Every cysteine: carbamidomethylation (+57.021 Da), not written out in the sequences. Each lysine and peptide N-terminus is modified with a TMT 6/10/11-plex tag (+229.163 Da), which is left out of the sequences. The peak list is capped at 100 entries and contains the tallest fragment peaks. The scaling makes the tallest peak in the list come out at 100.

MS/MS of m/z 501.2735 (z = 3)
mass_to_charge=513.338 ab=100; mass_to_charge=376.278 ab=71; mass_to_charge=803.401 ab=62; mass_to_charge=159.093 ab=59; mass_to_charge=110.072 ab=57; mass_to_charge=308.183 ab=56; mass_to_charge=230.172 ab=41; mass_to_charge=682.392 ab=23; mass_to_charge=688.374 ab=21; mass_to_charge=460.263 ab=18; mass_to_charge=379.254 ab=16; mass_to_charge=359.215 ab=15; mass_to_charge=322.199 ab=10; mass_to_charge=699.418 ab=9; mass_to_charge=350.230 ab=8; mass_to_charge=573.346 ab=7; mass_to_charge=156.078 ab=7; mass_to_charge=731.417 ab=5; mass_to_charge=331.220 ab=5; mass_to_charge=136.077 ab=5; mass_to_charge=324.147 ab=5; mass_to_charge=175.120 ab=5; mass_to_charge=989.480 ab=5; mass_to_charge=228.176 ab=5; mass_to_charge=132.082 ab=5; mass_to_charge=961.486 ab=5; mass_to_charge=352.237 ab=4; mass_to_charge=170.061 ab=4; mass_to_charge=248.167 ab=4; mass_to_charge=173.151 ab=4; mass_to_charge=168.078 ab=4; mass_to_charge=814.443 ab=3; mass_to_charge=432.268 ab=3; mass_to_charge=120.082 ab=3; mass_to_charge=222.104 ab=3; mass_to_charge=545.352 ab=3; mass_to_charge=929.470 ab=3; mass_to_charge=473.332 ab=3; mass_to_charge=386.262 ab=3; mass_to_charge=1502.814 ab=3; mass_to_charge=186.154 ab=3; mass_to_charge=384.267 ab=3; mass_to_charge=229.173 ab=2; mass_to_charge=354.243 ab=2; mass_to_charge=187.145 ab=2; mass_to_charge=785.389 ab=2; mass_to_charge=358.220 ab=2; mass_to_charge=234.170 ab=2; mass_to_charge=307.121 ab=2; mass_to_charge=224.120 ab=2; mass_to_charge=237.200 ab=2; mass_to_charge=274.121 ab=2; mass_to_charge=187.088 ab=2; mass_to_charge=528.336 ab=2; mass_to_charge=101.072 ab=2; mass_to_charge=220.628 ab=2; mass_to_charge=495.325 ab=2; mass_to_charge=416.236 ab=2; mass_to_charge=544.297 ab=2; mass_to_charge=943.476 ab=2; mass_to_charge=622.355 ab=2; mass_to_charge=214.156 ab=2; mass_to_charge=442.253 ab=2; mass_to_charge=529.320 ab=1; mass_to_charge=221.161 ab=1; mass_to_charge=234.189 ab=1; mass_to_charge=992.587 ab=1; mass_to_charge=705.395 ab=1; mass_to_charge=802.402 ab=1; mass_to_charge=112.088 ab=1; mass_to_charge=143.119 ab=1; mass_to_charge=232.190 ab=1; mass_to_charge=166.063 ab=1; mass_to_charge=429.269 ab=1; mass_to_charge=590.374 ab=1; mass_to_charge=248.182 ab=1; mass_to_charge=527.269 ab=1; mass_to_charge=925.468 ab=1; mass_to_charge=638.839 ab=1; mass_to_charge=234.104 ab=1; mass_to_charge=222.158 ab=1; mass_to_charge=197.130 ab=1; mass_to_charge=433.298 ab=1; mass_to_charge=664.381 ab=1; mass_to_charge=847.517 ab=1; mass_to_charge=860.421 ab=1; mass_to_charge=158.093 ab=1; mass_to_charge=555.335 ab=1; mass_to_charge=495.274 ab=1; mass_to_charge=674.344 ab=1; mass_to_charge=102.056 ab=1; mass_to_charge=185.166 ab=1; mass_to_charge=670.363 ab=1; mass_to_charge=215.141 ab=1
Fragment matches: y(1) (376.278), y(2) (513.338), y(3) (699.418), y(4) (814.443), y(5) (929.470), b(1) (359.215), b(2) (460.263), b(3) (573.346), b(4) (688.374), b(5) (803.401), b(6) (989.480), y(2)-H2O (495.325), y(3)-NH3 (682.392), b(2)-H2O (442.253), b(3)-H2O (555.335), b(4)-H2O (670.363), b(5)-H2O (785.389), a(1) (331.220), a(2) (432.268), a(3) (545.352), a(6) (961.486), precursor-H2O 3+ (495.274), int(TI-CO) (187.145), int(TI-H2O) (197.130), int(TI) (215.141), int(WH) (324.147), immonium E (102.056), immonium H (110.072), immonium W (159.093), cleaved tag (230.172)
ID: ETIDDWHK, 0.99
PTMs: only the fixed ones
Formula: C62[13C]8H106N14[15N]2O20
Calculated monoisotopic mass: 1500.7978 Da
Precursor mass error: +0.6 ppm
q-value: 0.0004
Order not shown by the fragments: none

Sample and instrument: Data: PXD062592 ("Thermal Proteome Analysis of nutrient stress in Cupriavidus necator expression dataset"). Material from Cupriavidus necator H16 was analysed. Sample conditions: strain: H16; material: cells. Enzyme: trypsin. MS instrument: Q Exactive. The software merged each recognised isotope cluster into one peak at charge 1.